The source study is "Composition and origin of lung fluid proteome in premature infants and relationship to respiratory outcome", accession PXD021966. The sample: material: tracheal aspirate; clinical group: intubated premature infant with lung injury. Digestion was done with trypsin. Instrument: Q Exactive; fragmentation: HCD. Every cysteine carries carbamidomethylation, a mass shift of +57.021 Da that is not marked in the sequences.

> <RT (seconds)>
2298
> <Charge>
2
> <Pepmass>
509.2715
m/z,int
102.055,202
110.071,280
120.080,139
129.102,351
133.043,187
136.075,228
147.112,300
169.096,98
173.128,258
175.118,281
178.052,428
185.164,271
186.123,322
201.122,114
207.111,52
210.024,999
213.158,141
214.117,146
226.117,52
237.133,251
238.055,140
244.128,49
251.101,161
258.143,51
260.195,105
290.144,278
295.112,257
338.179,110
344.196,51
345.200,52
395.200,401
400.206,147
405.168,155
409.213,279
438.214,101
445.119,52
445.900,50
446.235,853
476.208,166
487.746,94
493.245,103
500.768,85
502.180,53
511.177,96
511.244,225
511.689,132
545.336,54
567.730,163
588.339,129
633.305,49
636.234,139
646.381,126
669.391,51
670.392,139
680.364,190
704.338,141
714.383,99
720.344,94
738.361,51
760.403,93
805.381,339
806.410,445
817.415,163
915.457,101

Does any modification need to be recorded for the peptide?
No modifications to list.

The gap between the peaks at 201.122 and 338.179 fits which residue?
A difference of 137.057 is observed; it matches histidine (H), residue mass 137.059.

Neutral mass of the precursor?
A neutral mass of 1016.528 Da follows from (m/z − 1.00728) × 2.

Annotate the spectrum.
y1 at 175.118 | y3 at 395.200 | y6 at 817.415 | y6^2+ at 409.213 | b2 at 201.122 | b3 at 338.179 | b6 at 680.364 | a2 at 173.128 | imm(H) at 110.071 | imm(Y) at 136.075

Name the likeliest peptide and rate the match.
* TVHVWGYR (98%)